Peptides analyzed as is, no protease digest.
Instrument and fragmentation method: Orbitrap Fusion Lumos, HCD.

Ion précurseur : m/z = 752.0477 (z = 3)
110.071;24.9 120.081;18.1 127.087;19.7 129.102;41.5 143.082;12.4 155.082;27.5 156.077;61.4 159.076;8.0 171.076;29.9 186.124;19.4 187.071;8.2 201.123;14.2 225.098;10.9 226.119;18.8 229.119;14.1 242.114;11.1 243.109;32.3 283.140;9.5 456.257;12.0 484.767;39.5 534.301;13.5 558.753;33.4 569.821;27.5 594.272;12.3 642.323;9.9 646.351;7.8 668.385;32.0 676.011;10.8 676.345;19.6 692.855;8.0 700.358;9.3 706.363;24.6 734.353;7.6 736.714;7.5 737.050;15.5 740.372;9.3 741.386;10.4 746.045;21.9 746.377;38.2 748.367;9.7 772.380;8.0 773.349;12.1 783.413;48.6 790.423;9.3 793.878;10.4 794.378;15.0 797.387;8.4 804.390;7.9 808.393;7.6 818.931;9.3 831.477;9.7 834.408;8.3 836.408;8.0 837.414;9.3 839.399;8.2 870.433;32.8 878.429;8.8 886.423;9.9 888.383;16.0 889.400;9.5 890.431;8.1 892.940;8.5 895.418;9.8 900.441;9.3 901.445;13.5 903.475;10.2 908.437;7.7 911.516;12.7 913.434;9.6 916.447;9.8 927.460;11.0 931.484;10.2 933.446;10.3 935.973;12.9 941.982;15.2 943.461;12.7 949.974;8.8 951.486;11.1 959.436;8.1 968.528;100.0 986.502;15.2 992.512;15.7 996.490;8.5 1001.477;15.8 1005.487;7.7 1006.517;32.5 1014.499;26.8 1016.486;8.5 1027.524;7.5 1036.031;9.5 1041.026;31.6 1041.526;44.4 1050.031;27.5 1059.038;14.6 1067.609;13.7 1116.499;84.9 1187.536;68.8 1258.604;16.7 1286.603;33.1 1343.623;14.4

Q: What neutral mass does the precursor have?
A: A neutral mass of 2253.121 Da follows from (m/z − 1.00728) × 3.

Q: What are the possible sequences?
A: VEGAREVEMDAVGKDGRVISH
Assignment confidence: 99%

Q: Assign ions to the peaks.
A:
968.528  y9
1116.499  b10
1187.536  b11
156.077  y1
783.413  y7
1041.526  b20-NH3 2+
484.767  y9 2+
746.377  p-NH3 3+
558.753  b10 2+
1286.603  b12
870.433  b8
1006.517  b19 2+
243.109  y2
668.385  y6
1041.026  b20-H2O 2+
1050.031  b20 2+
569.821  y11 2+
110.071  imm(H)
746.045  p-H2O 3+
676.345  y19 3+ M+1
186.124  int. GK
1258.604  a12
1001.477  b9
794.378  b15 2+ M+1
1343.623  b13
201.123  a2
229.119  b2
534.301  y10 2+
594.272  b11 2+
456.257  y8 2+
225.098  y2-H2O
676.011  y19 3+
793.878  b15 2+
741.386  b7
642.323  b6
748.367  y14-H2O 2+
900.441  b17 2+
949.974  b18 2+
187.071  int. EG
159.076  int. EG-CO
692.855  y13 2+